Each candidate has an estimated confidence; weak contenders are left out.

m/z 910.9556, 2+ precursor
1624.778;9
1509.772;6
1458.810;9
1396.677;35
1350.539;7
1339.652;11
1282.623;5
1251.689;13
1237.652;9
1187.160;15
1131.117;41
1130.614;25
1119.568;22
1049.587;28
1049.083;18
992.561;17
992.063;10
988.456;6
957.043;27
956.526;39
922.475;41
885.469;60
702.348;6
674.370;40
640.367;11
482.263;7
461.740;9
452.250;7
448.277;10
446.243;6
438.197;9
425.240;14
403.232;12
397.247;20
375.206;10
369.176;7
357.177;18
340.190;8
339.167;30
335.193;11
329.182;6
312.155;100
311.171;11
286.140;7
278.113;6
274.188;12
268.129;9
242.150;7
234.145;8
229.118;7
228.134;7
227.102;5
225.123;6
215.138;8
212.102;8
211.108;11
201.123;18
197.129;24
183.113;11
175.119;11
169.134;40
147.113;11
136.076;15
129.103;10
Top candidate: PVDIGGYYAPNPELTSK
Reliability: 99%
Modified residues: none
Molecular formula: C83H125N19O27
Calculated monoisotopic mass: 1819.8992 Da
Explained intensity: 51%
Bond coverage: 12 of 16
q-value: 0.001
Precursor neutral mass: 1819.897 Da
Order not fixed by the main ion series: P1-V2, Y8-A9, P10-N11, P12-E13
Fragment ions:
1624.778;9 = y15
1509.772;6 = y14
1458.810;9 = none
1396.677;35 = y13
1350.539;7 = none
1339.652;11 = y12
1282.623;5 = y11
1251.689;13 = none
1237.652;9 = none
1187.160;15 = none
1131.117;41 = none
1130.614;25 = none
1119.568;22 = y10
1049.587;28 = none
1049.083;18 = none
992.561;17 = none
992.063;10 = none
988.456;6 = none
957.043;27 = none
956.526;39 = none
922.475;41 = none
885.469;60 = y8
702.348;6 = b7
674.370;40 = y6
640.367;11 = none
482.263;7 = b5
461.740;9 = none
452.250;7 = none
448.277;10 = y4
446.243;6 = none
438.197;9 = internal PNPE
425.240;14 = b4
403.232;12 = none
397.247;20 = a4
375.206;10 = none
369.176;7 = none
357.177;18 = none
340.190;8 = none
339.167;30 = none
335.193;11 = y3
329.182;6 = none
312.155;100 = b3
311.171;11 = none
286.140;7 = internal DIG
278.113;6 = internal GGY
274.188;12 = none
268.129;9 = none
242.150;7 = none
234.145;8 = y2
229.118;7 = internal DI
228.134;7 = internal IGG
227.102;5 = internal PE
225.123;6 = none
215.138;8 = internal LT
212.102;8 = internal PN
211.108;11 = none
201.123;18 = internal DI-CO
197.129;24 = b2
183.113;11 = none
175.119;11 = none
169.134;40 = a2
147.113;11 = y1
136.076;15 = Y immonium
129.103;10 = y1-H2O

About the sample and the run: Digestion: trypsin. The spectra were recorded on Q Exactive.